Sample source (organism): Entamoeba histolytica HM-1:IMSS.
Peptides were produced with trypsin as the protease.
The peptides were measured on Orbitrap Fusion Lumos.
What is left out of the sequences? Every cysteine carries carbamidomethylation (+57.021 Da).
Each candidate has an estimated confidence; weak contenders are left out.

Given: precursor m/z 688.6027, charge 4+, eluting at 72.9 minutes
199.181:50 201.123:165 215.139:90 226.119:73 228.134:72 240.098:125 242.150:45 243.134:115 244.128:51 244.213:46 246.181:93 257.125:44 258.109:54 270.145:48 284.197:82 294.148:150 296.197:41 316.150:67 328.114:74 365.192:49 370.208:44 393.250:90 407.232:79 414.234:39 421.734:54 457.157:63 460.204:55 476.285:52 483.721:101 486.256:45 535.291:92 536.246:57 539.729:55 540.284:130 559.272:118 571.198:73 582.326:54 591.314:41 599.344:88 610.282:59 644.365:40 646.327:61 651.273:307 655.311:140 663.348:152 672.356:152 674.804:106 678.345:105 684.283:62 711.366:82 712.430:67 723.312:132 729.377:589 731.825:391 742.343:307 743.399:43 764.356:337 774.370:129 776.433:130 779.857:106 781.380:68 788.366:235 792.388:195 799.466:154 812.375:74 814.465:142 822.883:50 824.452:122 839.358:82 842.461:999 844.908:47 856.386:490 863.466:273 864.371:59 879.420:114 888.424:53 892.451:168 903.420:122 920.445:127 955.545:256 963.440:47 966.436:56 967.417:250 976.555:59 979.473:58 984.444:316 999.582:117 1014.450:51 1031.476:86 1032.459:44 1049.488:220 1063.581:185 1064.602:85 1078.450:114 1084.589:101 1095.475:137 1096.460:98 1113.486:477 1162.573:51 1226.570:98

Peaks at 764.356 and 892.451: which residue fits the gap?
A gap of 128.095 fits lysine (K), residue mass 128.095.

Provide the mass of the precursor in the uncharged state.
Take the m/z, subtract 1.00728, multiply what remains by 4, and you get 2750.382 Da.

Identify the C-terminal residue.
Lysine, K.

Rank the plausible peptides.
{"SRYEDIKPDDENLLSLSLQQIM[+15.9949]K": "99%"}

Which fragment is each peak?
731.83 b12²⁺, 764.36 b6, 651.27 b5, 863.47 y7, 788.37 b13²⁺, 1063.58 y9, 892.45 b7, 799.47 y7-CH4SO, 663.35 y5, 294.15 y2, 723.31 b12-NH3²⁺, 776.43 y6, 999.58 y9-CH4SO, 879.42 b15-H2O²⁺, 779.86 b13-NH3²⁺, 674.80 b11²⁺, 535.29 y4, 407.23 y3, 328.11 int PDD, 571.20 int PDDEN, 712.43 y6-CH4SO, 457.16 int PDDE, 684.28 int PDDENL, 646.33 y5-NH3, 610.28 b10²⁺, 976.56 y8, 979.47 b17-H2O²⁺, 536.25 b4, 888.42 b15²⁺, 844.91 b14²⁺, 486.26 int EDIK, 370.21 int LQQ

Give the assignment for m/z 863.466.
Peak m/z 863.466 -> y7: the last 7 residues (SLQQIMK), charge 1+.

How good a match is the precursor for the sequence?
The m/z should be 688.6022 in theory, so the error is +0.7 ppm.

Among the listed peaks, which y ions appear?
y2, y3, y4, y5, y6, y7, y8 and y9.